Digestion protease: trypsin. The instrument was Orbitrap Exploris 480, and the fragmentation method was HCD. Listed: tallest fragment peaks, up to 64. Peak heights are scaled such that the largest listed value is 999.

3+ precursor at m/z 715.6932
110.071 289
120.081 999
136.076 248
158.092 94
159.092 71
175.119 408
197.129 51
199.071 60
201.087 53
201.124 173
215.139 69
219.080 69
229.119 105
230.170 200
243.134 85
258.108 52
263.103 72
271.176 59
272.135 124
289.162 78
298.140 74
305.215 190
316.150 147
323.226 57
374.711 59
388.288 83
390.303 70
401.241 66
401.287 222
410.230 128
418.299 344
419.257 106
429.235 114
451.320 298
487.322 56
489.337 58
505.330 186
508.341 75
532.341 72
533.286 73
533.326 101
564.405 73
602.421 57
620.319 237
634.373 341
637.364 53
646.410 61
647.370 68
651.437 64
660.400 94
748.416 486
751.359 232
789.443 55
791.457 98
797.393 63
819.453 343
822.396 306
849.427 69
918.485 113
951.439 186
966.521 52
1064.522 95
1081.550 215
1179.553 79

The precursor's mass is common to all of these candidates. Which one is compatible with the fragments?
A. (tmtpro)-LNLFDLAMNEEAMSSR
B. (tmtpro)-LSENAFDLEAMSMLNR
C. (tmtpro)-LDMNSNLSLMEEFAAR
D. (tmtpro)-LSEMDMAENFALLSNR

B. Matches (b and y ions) = 3 for A, 16 for B, 3 for C and 5 for D.

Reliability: 99%
Assignments: 120.081 = immonium F, 158.092 = y1-NH3, 175.119 = y1, 201.087 = int EA, 201.124 = int DL-CO, 215.139 = int LE-CO, 219.080 = int MS, 229.119 = int DL, 243.134 = int LE, 263.103 = int FD, 272.135 = y2-NH3, 289.162 = y2, 305.215 = tag ion, 390.303 = a1, 418.299 = b1, 487.322 = b2-H2O, 505.330 = b2, 533.286 = y4, 620.319 = y5, 634.373 = b3, 748.416 = b4, 751.359 = y6, 791.457 = a5, 819.453 = b5, 822.396 = y7, 951.439 = y8, 966.521 = b6, 1064.522 = y9, 1081.550 = b7, 1179.553 = y10